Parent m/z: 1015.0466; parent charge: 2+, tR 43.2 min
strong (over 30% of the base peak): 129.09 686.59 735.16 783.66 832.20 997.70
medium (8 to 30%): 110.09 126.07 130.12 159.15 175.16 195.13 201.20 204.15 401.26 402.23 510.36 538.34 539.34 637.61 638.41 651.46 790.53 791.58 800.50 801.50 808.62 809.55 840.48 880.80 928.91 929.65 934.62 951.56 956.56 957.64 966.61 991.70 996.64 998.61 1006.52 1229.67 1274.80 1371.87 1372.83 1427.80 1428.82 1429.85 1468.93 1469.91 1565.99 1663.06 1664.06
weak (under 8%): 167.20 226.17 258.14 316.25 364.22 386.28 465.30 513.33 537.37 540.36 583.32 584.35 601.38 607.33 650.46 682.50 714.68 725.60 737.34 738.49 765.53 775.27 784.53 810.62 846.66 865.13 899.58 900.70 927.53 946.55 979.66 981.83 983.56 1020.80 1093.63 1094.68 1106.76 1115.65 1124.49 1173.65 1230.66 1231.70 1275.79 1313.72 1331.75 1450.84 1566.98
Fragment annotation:
ion	m/z
y1	175.16
y6	638.41
y10	934.62
y12	1106.76
y14	1274.80
y15	1371.87
y15++	686.59
y16	1468.93
y16++	735.16
y17	1565.99
y17++	783.66
y18	1663.06
y18++	832.20
y19++	880.80
y16-H2O	1450.84
a11	966.61
y14 isotope	1275.79
y15 isotope	1372.83
y16 isotope	1469.91
y17 isotope	1566.98
y18 isotope	1664.06
Sequences that fit:
  TAPPPPPPPAATPAAGPPAPTR | 0.99
Formula: C93H145N25O26
Theoretical neutral mass: 2028.0793 Da
Share of listed intensity explained: 41%
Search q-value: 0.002
Source protein: Adaptin c-terminal domain-containing protein (TGME49_272600, S8F1V8)
Protein positions: 21-42
Neutral mass: 2028.079 Da

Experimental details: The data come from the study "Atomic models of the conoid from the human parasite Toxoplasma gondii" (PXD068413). Sample: Toxoplasma gondii. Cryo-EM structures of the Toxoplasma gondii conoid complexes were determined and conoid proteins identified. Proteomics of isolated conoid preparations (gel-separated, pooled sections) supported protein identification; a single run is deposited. Protease used: trypsin. Spectra from Orbitrap Eclipse. MS2 resolution: low (0.5 m/z tolerance).